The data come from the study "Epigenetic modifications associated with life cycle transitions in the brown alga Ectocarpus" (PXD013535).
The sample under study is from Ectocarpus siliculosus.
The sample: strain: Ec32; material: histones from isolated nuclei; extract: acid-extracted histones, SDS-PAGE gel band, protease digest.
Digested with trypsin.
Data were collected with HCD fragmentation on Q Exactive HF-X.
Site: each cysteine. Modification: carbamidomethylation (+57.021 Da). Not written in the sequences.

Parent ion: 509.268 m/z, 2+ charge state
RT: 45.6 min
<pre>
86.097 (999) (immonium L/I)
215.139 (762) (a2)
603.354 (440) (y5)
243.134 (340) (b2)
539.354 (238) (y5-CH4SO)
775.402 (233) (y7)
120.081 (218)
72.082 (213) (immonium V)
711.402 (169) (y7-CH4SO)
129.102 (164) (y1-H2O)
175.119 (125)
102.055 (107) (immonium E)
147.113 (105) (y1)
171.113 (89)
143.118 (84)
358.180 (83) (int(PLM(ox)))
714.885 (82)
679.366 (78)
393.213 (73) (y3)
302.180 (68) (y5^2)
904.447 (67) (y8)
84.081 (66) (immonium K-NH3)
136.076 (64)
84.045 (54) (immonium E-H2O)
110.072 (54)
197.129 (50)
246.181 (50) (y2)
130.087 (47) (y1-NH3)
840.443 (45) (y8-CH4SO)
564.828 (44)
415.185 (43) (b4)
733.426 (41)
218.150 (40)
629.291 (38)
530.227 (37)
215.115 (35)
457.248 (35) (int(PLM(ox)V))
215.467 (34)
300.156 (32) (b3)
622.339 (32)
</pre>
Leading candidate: LEGDPLM(ox)VK, 0.99
PTMs: oxidation on M7 | Elemental formula: C44H76N10O15S | Share of listed intensity explained: 79% | Bonds covered: 7 of 8 | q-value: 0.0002 | Protein's organism: Ectocarpus siliculosus | Precursor neutral mass: 1016.521 Da